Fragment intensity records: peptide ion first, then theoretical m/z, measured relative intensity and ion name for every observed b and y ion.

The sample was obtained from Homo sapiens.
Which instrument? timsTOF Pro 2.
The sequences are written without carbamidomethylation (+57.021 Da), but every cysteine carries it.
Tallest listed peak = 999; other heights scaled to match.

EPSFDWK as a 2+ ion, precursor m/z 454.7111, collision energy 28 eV
#1 m/z = 333.192, int = 999, annotation = y2
#2 m/z = 448.219, int = 847, annotation = y3
#3 m/z = 595.287, int = 550, annotation = y4
#4 m/z = 682.320, int = 542, annotation = y5
#5 m/z = 779.372, int = 643, annotation = y6

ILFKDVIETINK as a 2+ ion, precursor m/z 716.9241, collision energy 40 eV
#1 m/z = 374.240, int = 579, annotation = y3
#2 m/z = 475.287, int = 641, annotation = y4
#3 m/z = 604.330, int = 592, annotation = y5
#4 m/z = 716.434, int = 358, annotation = b6
#5 m/z = 717.414, int = 999, annotation = y6
#6 m/z = 829.518, int = 629, annotation = b7
#7 m/z = 931.509, int = 641, annotation = y8
#8 m/z = 958.561, int = 395, annotation = b8
#9 m/z = 1059.604, int = 123, annotation = y9
#10 m/z = 1059.609, int = 765, annotation = b9
#11 m/z = 1172.693, int = 679, annotation = b10
#12 m/z = 1206.673, int = 271, annotation = y10
#13 m/z = 1286.735, int = 506, annotation = b11

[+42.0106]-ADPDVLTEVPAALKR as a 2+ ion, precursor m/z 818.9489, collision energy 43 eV
#1 m/z = 441.162, int = 745, annotation = b4
#2 m/z = 540.230, int = 999, annotation = b5
#3 m/z = 655.425, int = 587, annotation = y6
#4 m/z = 754.493, int = 785, annotation = y7
#5 m/z = 883.536, int = 159, annotation = y8
#6 m/z = 984.584, int = 420, annotation = y9

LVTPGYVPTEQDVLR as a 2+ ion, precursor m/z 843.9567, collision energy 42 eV
#1 m/z = 213.160, int = 132, annotation = b2
#2 m/z = 314.207, int = 114, annotation = b3
#3 m/z = 387.271, int = 115, annotation = y3
#4 m/z = 411.260, int = 106, annotation = b4
#5 m/z = 468.282, int = 74, annotation = b5
#6 m/z = 502.298, int = 137, annotation = y4
#7 m/z = 630.357, int = 106, annotation = y5
#8 m/z = 631.345, int = 262, annotation = b6
#9 m/z = 730.413, int = 257, annotation = b7
#10 m/z = 759.400, int = 65, annotation = y6
#11 m/z = 827.466, int = 58, annotation = b8
#12 m/z = 860.447, int = 128, annotation = y7
#13 m/z = 957.500, int = 999, annotation = y8
#14 m/z = 1056.568, int = 204, annotation = y9
#15 m/z = 1057.556, int = 215, annotation = b10
#16 m/z = 1185.615, int = 121, annotation = b11
#17 m/z = 1219.632, int = 49, annotation = y10
#18 m/z = 1276.653, int = 94, annotation = y11
#19 m/z = 1373.706, int = 116, annotation = y12
#20 m/z = 1474.754, int = 26, annotation = y13